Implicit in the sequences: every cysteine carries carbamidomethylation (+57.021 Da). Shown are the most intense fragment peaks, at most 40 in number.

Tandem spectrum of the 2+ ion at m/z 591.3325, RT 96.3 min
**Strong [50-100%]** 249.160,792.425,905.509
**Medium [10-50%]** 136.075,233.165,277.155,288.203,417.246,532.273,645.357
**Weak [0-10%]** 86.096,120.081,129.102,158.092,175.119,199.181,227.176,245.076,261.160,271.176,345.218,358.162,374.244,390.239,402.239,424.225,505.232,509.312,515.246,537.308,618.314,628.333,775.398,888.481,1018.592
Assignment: YLLFIDELR (confidence 0.99)
Molecular formula: C57H88N12O15; Theoretical neutral mass: 1180.6492 Da; Bonds covered: 8 of 8; Precursor neutral mass: 1180.650 Da; Order not shown by the fragments: none
Marked peaks:
imm(L/I): 86.096
imm(F): 120.081
imm(Y): 136.075
y1-NH3: 158.092
y1: 175.119
internal-LL-CO: 199.181
internal-LL: 227.176
internal-LF-CO: 233.165
internal-DE: 245.076
a2: 249.160
internal-LF: 261.160
y2-NH3: 271.176
b2: 277.155
y2: 288.203
internal-IDE: 358.162
internal-LLF: 374.244
b3: 390.239
y3: 417.246
internal-FIDE: 505.232
a4: 509.312
y4-NH3: 515.246
y4: 532.273
b4: 537.308
y5-NH3: 628.333
y5: 645.357
y6-NH3: 775.398
y6: 792.425
y7-NH3: 888.481
y7: 905.509
y8: 1018.592

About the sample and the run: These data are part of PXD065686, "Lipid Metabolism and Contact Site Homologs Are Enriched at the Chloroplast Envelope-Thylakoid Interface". Sample: Lathyrus oleraceus. Conditions of this sample: material: chloroplast membrane fraction; extract: sucrose gradient membrane fraction, in-gel tryptic digest. The peptides result from digestion with trypsin. Data acquired on Orbitrap Eclipse.